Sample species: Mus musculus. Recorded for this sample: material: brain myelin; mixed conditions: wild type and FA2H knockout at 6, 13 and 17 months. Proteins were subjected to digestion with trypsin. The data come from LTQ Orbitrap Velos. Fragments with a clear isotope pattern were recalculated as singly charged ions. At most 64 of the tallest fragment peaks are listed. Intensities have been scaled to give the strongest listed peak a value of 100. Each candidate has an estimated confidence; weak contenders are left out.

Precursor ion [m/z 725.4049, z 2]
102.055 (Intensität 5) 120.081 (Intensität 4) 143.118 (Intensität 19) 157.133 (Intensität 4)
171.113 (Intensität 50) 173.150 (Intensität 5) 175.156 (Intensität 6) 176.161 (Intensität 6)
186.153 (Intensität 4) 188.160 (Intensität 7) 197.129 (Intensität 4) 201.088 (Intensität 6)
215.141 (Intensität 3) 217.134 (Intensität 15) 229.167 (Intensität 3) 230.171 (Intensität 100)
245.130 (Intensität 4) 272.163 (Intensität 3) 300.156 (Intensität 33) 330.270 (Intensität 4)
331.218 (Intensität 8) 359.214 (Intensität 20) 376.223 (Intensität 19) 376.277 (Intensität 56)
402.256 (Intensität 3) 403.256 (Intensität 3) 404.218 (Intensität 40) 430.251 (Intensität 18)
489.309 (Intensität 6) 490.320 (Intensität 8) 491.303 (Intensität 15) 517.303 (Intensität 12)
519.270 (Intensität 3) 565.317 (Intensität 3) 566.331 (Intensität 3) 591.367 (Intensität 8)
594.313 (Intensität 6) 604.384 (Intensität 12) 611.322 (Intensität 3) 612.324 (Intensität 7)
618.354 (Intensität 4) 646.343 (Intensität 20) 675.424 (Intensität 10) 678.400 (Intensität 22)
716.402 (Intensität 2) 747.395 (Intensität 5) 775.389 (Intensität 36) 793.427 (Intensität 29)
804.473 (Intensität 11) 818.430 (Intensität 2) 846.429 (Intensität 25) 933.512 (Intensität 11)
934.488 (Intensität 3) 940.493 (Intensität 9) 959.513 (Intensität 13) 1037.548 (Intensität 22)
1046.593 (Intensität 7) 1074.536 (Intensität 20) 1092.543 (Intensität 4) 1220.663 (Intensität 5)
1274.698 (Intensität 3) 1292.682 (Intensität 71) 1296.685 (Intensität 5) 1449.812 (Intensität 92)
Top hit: [+229.1629]-C[+71.0371]IEEAIDK[+229.1629] (99%)
Formula: C57[13C]8H110N12[15N]2O20S
Error: +0.1 ppm
Backbone bonds with an ion: 7 of 7
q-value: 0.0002
Neutral mass: 1448.795 Da
Order taken from the database: none
Peak annotations:
376.277  y1
491.303  y2
604.384  y3
675.424  y4
804.473  y5
933.512  y6
1046.593  y7
404.218  b1
517.303  b2
646.343  b3
775.389  b4
846.429  b5
959.513  b6
1074.536  b7
376.223  a1
489.309  a2
618.354  a3
747.395  a4
818.430  a5
716.402  prec-18^2
1449.812  prec
300.156  int(AID)
102.055  imm. E
230.171  cleaved tag